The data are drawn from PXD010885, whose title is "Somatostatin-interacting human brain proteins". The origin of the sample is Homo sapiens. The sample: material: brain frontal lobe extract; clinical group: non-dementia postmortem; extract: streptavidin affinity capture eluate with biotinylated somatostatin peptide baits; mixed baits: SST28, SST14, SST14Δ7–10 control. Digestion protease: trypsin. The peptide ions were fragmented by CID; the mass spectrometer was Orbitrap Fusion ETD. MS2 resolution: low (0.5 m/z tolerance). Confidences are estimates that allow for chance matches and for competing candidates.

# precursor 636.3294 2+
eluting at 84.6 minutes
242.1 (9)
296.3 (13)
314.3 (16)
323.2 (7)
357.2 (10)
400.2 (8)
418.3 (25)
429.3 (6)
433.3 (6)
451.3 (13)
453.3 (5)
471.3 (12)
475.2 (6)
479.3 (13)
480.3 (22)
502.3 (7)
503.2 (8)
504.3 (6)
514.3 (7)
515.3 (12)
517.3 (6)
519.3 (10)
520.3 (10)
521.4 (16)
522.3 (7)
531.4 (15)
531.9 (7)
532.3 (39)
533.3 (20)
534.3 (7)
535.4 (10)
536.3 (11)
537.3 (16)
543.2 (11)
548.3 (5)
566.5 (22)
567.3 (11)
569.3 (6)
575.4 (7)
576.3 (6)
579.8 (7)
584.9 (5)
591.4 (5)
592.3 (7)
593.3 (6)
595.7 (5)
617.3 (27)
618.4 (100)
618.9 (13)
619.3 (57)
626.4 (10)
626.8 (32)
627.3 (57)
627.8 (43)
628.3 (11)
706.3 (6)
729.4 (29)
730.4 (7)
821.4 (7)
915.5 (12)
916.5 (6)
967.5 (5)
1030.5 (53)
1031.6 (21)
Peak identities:
242.1 b2
357.2 b3
433.3 y1-H2O
451.3 y1
515.3 a4
543.2 b4
548.3 y2-H2O
566.5 y2
579.8 y6^2
627.3 parent-H2O^2
706.3 b5
729.4 y3
730.4 y3 13C
821.4 b6
915.5 y4
916.5 y4 13C
1030.5 y5
1031.6 y5 13C
Ranked matches: {"IQDWYDK(itraq8)": "confident, 99%"}
Modifications: an iTRAQ 8-plex tag on K7; Calculated monoisotopic mass: 1270.6501 Da; Bond coverage: 6 of 6; Protein: Keratin, type I cytoskeletal 9 (KRT9, P35527); Taxon: Homo sapiens; Observed mass: 1270.644 Da; Order taken from the database: none